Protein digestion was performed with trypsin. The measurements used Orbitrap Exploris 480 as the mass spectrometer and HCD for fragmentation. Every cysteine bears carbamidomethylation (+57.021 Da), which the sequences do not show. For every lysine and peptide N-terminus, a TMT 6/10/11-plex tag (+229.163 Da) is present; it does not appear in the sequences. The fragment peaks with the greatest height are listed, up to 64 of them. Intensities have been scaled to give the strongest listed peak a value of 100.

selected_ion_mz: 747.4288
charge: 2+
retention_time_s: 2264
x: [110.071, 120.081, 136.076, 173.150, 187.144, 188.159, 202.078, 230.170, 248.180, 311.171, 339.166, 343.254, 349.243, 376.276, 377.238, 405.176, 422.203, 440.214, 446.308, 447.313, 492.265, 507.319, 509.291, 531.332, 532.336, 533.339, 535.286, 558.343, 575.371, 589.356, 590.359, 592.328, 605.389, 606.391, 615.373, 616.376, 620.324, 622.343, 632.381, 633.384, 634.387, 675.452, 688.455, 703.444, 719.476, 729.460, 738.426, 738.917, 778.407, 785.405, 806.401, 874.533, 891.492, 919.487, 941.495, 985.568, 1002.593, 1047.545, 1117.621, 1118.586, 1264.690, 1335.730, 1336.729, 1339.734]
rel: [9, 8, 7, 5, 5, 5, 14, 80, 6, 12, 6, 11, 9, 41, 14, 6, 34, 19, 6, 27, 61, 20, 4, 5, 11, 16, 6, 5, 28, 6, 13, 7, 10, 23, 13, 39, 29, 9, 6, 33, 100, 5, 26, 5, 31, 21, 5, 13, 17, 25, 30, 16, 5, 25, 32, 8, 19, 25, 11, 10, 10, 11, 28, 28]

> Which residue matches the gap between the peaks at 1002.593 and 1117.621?
Observed 115.028, residue mass 115.027, matched to aspartate (D).

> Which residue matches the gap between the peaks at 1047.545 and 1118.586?
Measured gap 71.041 versus residue mass 71.037: a match to alanine (A).

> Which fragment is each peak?
y1 +K 376.276
y2 +A 447.313
y3 +Q 575.371
y4 +L 688.455
y5 +W 874.533
y6 +Q 1002.593
y7 +D 1117.621
b1 +F 377.238
b2 +D 492.265
b3 +Q 620.324
b4 +W 806.401
b5 +L 919.487
b6 +Q 1047.545
b7 +A 1118.586
y3-NH3 558.343
y6-NH3 985.568
a1 349.243
a3 592.328
a4 778.407
a5 891.492
p-H2O^2 738.426
p-NH3^2 738.917
immonium F 120.081
tag ion 230.170

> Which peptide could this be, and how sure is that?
{"FDQWLQAK": "secure"}